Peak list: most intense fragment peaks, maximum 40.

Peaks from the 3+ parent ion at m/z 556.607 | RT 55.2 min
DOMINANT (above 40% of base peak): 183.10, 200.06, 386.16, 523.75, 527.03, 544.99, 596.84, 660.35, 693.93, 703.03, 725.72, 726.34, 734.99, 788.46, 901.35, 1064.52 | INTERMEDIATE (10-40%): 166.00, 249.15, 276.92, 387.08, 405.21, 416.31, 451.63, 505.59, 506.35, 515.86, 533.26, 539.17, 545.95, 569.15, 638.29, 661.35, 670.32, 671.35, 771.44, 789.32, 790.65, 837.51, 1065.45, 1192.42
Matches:
- AQEM[Oxidation]GAYLQDELRK, 0.99
Modifications: oxidation on M4
Chemical formula: C70H114N20O25S
Monoisotopic mass: 1666.7985 Da
Explained intensity: 44%
Backbone bonds with an ion: 8 of 13
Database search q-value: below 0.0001
From protein: Acetylornithine aminotransferase (argD, D6GTY0)
Location: 313-326
Protein's organism: Filifactor alocis
Measured neutral mass: 1666.799 Da
Marked peaks: 200.06: b2; 416.31: y3; 451.63: y7++; 596.84: y10++; 660.35: y5; 661.35: y5 13C; 670.32: y11++; 734.99: y12++; 771.44: y6-NH3; 788.46: y6; 789.32: y6 13C; 901.35: y7; 1064.52: y8; 1065.45: y8 13C; 1192.42: y10

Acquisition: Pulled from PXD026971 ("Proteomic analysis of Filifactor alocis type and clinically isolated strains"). Organism: Filifactor alocis. The study compares the whole proteomes of a Filifactor alocis reference strain and nine clinical oral isolates by label-free quantification, in triplicate cultures per strain. Strains carrying the RTX toxin gene ftxA are compared with strains lacking it. Sample conditions: material: cells; medium: fastidious anaerobe agar; time: 3 days; extract: tryptic digest (PreOmics iST). Proteins were proteolysed with trypsin. Acquisition details: instrument Orbitrap Fusion, fragmentation HCD. Fragment masses are of low resolution, good to about 0.5 m/z.